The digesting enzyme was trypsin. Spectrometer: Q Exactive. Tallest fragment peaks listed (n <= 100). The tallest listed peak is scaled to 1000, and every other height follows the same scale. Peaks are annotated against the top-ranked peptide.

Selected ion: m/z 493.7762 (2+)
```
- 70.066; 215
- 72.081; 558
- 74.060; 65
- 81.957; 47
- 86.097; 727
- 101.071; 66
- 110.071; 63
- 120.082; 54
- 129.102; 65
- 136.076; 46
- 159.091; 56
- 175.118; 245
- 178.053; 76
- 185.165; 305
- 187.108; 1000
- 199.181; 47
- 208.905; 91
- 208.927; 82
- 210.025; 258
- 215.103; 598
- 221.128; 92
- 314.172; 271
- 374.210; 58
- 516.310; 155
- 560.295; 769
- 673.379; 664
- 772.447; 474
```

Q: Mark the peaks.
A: y1 = 175.118 | y4 = 560.295 | y5 = 673.379 | y6 = 772.447 | b2 = 215.103 | b3 = 314.172 | a2 = 187.108 | immonium V = 72.081 | immonium L/I = 86.097 | immonium Q = 101.071 | immonium W = 159.091

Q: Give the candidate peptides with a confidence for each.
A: DVVIWQAR
Confidence: confident

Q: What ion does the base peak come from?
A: m/z 187.108 represents a2, namely the first 2 residues (DV), charge 1+, minus CO.